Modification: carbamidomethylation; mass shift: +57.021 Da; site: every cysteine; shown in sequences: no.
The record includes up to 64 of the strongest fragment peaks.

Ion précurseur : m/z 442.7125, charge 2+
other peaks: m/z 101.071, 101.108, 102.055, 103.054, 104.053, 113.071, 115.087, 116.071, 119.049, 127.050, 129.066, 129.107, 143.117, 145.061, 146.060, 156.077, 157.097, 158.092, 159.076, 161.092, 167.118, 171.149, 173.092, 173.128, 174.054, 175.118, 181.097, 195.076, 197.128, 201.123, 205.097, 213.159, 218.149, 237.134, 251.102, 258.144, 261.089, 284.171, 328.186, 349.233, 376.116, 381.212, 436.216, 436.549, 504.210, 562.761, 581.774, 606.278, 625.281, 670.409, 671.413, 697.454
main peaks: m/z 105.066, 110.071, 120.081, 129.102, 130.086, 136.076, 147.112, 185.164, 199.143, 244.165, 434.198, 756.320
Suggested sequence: KMEDYAK
Conf.: 0.99
Mods: none
Molecular formula: C38H61N9O13S
Mass error: -0.6 ppm
Backbone bonds with an ion: 5 of 6
Protein match: Bm8634 (Bm8634, A0A1I9GDY3)
Taxon: Brugia malayi
Observed mass: 883.410 Da
Residues whose order the peaks leave open: E3-D4
Peak labels: y1 147.112 | y2 218.149 | y3 381.212 | y5 625.281 | y6 756.320 | b4 504.210 | y1-18 129.102 | y1-17 130.086 | y2-17 201.123 | a1 101.108 | parent-17(2+) 434.198 | MED internal 376.116 | imm. E 102.055 | imm. M 104.053 | imm. Y 136.076

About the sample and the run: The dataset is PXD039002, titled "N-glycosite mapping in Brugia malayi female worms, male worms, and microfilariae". Species sampled: Brugia malayi. Recorded for this sample: material: whole worms; time: adult male; treatment: PNGase F deglycosylation in 18O water; extract: total tryptic peptides (no enrichment). Digestion of the proteins employed trypsin. Acquisition instrument: Q Exactive.